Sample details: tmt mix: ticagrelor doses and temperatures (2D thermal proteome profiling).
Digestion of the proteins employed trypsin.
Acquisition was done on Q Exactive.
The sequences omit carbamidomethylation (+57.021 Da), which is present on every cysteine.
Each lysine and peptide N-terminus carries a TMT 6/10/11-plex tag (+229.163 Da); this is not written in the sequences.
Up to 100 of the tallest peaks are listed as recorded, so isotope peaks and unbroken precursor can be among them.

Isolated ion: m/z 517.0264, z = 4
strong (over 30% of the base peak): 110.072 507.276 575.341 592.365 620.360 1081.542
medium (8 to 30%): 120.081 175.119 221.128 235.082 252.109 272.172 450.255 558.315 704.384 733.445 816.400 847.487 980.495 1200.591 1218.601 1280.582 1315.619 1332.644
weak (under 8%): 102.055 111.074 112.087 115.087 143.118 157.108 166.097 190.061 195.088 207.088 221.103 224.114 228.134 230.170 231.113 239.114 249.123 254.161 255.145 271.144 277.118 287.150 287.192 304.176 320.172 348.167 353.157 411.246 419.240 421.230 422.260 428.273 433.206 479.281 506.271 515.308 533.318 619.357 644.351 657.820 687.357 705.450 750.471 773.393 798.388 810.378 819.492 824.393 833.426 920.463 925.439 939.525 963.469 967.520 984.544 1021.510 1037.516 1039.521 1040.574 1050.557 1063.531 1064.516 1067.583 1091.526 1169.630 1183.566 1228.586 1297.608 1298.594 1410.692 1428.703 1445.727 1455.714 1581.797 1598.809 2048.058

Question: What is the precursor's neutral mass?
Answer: First m/z − 1.00728, then × 4: 2064.076 Da.

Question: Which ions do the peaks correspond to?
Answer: 102.055 [imm(E)], 110.072 [imm(H)], 111.074 [imm(H)+i], 112.087 [imm(R-NH3)], 120.081 [imm(F)], 157.108 [y1-H2O], 175.119 [y1], 221.103 [int(HT-H2O)], 221.128 [int(TF-CO)], 224.114 [int(NH-CO)], 228.134 [int(IN)], 230.170 [cleaved tag], 231.113 [int(TF-H2O)], 239.114 [int(HT)], 249.123 [int(TF)], 252.109 [int(NH)], 254.161 [y2-H2O], 255.145 [y2-NH3], 272.172 [y2], 277.118 [int(FE)], 287.192 [b1], 304.176 [int(FR)], 353.157 [int(NHT)], 411.246 [y3-NH3], 422.260 [a2], 428.273 [y3], 450.255 [b2], 479.281 [a3], 507.276 [b3], 558.315 [y4-NH3], 575.341 [y4], 592.365 [a4], 620.360 [b4], 657.820 [y10-H2O^2], 687.357 [y5-NH3], 704.384 [y5], 705.450 [a5], 733.445 [b5], 816.400 [y6-NH3], 819.492 [a6], 833.426 [y6], 847.487 [b6], 963.469 [y7-NH3], 967.520 [b7-NH3], 980.495 [y7], 984.544 [b7], 1063.531 [y8-H2O], 1064.516 [y8-NH3], 1067.583 [b8-H2O], 1081.542 [y8], 1200.591 [y9-H2O], 1218.601 [y9], 1315.619 [y10-NH3], 1332.644 [y10], 1428.703 [y11-NH3], 1445.727 [y11], 1598.809 [y13-NH3]

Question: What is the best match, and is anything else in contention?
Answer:
1. GYGIINHTFEEFRPR 0.99

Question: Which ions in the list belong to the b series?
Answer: b1, b2, b3, b4, b5, b6 and b7.

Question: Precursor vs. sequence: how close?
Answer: Referenced to the computed m/z of 517.0259, the error is +1.0 ppm.

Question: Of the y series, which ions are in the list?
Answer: y1, y2, y3, y4, y5, y6, y7, y8, y9, y10 and y11.

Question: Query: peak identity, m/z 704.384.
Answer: That peak, m/z 704.384, is y5: the last 5 residues (EFRPR), charge 1+.